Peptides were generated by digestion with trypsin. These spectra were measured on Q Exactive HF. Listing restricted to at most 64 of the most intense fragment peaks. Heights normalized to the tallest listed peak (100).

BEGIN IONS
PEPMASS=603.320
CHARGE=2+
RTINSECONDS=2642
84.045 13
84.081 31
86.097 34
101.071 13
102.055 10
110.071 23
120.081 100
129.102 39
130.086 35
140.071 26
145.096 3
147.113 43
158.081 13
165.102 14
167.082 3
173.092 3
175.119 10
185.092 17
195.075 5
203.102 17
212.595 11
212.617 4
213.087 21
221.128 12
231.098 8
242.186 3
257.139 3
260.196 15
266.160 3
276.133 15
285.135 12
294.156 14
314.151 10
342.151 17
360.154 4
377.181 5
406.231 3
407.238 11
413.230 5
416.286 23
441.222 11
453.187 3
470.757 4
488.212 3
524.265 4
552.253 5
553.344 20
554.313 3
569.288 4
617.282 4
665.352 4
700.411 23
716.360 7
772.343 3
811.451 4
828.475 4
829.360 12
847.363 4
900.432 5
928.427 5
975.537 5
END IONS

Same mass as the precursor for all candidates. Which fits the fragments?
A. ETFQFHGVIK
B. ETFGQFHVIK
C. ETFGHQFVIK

Pick A, ETFQFHGVIK. The number of matched b and y ions is 9 for A, 6 for B and 6 for C.

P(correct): 0.99
Matched peaks:
* 84.05 = imm. E-H2O
* 84.08 = imm. K-NH3
* 86.10 = imm. L/I
* 101.07 = imm. Q
* 102.06 = a1
* 110.07 = imm. H
* 120.08 = imm. F
* 129.10 = y1-H2O
* 130.09 = y1-NH3
* 147.11 = y1
* 203.10 = a2
* 213.09 = b2-H2O
* 231.10 = b2
* 242.19 = y2-H2O
* 257.14 = int(FH-CO)
* 260.20 = y2
* 276.13 = int(FQ)
* 285.14 = int(FH)
* 294.16 = int(HGV)
* 360.15 = b3-H2O
* 377.18 = int(TFQ)
* 407.24 = int(HGVI)
* 416.29 = y4
* 441.22 = int(FHGV)
* 488.21 = b4-H2O
* 553.34 = y5
* 700.41 = y6
* 772.34 = b6-H2O
* 811.45 = y7-NH3
* 828.48 = y7
* 829.36 = b7-H2O
* 847.36 = b7
* 928.43 = b8-H2O
* 975.54 = y8